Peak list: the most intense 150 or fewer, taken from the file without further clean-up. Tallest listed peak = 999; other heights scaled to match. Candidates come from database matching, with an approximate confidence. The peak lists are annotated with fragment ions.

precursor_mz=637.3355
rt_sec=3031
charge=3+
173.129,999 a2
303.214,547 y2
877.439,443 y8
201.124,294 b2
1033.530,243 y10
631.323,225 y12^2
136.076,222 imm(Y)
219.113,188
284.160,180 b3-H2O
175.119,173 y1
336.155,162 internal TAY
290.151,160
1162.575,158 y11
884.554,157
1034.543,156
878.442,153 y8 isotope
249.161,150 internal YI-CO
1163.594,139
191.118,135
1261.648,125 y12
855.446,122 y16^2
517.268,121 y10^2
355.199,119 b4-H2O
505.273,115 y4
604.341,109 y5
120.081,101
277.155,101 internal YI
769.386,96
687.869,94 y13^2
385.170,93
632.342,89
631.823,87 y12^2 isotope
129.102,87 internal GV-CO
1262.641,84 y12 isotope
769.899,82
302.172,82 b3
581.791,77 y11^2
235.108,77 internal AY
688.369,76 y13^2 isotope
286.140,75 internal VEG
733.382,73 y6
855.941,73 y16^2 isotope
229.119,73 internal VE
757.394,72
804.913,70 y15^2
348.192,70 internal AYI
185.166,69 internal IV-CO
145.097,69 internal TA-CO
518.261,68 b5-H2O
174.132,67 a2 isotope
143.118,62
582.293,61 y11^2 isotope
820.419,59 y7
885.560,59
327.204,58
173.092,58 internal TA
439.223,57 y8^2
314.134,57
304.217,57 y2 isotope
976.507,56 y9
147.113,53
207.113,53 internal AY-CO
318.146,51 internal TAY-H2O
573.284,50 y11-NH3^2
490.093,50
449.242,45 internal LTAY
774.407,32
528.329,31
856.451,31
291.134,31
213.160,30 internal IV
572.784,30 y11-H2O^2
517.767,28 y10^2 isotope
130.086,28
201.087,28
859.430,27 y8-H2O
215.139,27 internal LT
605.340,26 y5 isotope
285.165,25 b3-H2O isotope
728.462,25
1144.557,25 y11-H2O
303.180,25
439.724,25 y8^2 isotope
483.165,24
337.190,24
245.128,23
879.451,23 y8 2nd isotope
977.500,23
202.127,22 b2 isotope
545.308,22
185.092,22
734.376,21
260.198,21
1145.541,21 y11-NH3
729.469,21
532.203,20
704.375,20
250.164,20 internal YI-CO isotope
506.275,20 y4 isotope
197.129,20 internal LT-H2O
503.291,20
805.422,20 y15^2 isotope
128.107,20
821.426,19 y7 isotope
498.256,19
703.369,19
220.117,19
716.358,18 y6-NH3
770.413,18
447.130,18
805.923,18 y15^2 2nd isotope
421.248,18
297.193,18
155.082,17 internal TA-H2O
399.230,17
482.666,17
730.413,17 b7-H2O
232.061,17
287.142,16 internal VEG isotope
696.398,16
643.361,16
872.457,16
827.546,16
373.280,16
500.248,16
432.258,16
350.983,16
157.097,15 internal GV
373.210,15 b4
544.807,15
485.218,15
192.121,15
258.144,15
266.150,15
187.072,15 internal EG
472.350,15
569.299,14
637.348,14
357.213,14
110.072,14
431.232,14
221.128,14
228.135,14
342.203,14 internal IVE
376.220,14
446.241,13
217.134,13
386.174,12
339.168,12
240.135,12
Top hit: SLTAYIVEGVGSEVSDKR - 0.99
Modifications: none
Explained intensity: 71%
Bond coverage: 15 of 17
Protein match: Lymphotactin (XCL1, P47992)
Protein's organism: Homo sapiens
Precursor neutral mass: 1908.985 Da
Residues the ladder does not order: S1-L2, S15-D16

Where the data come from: Species sampled: Homo sapiens. Frag. method: HCD.